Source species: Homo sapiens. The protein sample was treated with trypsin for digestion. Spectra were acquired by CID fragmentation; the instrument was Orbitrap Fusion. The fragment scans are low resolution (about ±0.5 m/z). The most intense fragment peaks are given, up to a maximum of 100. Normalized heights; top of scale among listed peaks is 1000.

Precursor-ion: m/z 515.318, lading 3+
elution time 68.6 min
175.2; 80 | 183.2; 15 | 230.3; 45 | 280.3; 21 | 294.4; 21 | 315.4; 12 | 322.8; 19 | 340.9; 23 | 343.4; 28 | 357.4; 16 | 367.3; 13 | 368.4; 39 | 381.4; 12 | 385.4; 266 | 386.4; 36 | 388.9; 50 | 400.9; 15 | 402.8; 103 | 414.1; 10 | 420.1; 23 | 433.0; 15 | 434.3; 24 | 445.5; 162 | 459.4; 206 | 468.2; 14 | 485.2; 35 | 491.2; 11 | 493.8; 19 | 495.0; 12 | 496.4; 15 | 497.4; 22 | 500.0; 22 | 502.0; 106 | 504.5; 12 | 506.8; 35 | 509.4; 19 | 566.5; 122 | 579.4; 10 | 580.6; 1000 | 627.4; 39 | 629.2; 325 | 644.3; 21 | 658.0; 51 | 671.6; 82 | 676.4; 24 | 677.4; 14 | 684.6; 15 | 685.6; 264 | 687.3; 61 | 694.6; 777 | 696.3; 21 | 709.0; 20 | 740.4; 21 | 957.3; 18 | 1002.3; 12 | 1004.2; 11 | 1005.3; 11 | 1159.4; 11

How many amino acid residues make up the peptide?
9 residues in total.

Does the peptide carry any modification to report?
Yes, the peptide is modified: a TMT 6/10/11-plex tag on the N-terminus, a TMT 6/10/11-plex tag on K1 and carbamidomethylation on C3.

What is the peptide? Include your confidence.
[+229.1629]-K[+229.1629]GC[+57.0215]LLEPIR
Estimated confidence: 0.99

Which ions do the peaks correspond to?
  580.6 b6^2
  629.2 b7^2
  385.4 y3
  685.6 b8^2
  459.4 b4^2
  402.8 b3^2
  175.2 y1
  368.4 y3-NH3
  627.4 y5
  386.4 y3 M+1
  497.4 y4-NH3
  644.3 b2
  740.4 y6
  294.4 b1^2

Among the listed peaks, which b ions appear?
b1, b2, b3, b4, b6, b7 and b8.

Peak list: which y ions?
y1, y3, y5 and y6.

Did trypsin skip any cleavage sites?
missed=1; after K1.